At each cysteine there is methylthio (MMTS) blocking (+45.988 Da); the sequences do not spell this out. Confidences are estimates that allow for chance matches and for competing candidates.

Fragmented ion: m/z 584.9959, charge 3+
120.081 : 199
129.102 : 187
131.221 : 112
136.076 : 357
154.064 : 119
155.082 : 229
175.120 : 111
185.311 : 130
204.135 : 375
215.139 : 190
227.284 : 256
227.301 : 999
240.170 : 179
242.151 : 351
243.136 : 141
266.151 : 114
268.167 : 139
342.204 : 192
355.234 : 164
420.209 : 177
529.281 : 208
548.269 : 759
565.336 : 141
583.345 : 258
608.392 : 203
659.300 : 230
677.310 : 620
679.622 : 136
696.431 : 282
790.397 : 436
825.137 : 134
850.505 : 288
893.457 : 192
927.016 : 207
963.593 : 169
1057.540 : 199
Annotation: 204.135 is y2 +GK; 420.209 is y4 +SE; 548.269 is y6 +GA; 677.310 is y7 +E; 790.397 is y8 +I; 529.281 is y11²⁺ +PGI; 242.151 is b2 +IQ; 355.234 is b3 +L; 583.345 is b5 +LD; 696.431 is b6 +L; 850.505 is b8 +PG; 963.593 is b9 +I; 129.102 is y1-H2O; 659.300 is y7-H2O; 565.336 is b5-H2O; 155.082 is PG internal; 215.139 is IE-CO internal; 243.136 is IE internal; 268.167 is LPG internal; 342.204 is LLD internal
Sequence: IQLLDLPGIIEGASEGK (secure)
Mods: none | Elemental formula: C78H133N19O26 | Precursor error: -0.6 ppm | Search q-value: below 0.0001 | Order not shown by the fragments: I1-Q2, L4-D5, P7-G8, G12-A13, S14-E15, G16-K17

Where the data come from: The sample was obtained from Arabidopsis thaliana. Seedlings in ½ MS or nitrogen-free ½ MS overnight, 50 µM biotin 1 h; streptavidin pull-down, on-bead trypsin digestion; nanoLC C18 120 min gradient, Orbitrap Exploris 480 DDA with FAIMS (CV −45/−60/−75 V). Sample details: strain: Col-0; material: seedlings, 7-day-old; extract: streptavidin pull-down of biotinylated proteins, on-bead trypsin digest. The digest was prepared with trypsin. MS2 spectra: HCD, acquired on Orbitrap Exploris 480.